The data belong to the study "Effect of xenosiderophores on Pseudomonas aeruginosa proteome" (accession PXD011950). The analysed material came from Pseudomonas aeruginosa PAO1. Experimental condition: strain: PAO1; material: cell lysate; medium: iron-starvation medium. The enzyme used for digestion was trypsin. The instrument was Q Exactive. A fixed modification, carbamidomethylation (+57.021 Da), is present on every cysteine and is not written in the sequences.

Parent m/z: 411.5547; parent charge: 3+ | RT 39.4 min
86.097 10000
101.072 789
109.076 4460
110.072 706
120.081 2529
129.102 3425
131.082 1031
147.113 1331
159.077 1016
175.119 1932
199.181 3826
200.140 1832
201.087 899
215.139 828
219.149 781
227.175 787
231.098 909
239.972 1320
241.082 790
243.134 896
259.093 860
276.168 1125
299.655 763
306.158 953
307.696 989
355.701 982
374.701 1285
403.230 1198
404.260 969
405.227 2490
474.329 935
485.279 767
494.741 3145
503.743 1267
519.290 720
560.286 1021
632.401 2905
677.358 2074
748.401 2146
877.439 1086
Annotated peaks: y1 +R at 175.119; y2 +T at 276.168; y3 +K at 404.260; y4 +D at 519.290; y6 +GT at 677.358; y7 +A at 748.401; y7^2 at 374.701; y8 +E at 877.439; y9^2 +E at 503.743; y10^2 +L at 560.286; b2 +LL at 227.175; y9-H2O^2 at 494.741; a2 at 199.181; internal GT-CO at 131.082; internal GT at 159.077; internal EA at 201.087; internal LE-CO at 215.139; internal EE-CO at 231.098; internal EE-H2O at 241.082; internal LE at 243.134; internal EE at 259.093; imm. L/I at 86.097
Assignment: LLEEAGTDKTR
ID confidence: confident
Modifications: none
Chemical formula: C51H89N15O20
Calculated mass: 1231.6408 Da
Error: +1.2 ppm
Share of listed intensity explained: 57%
From protein: RidA family protein (PA5303, Q9HTQ1)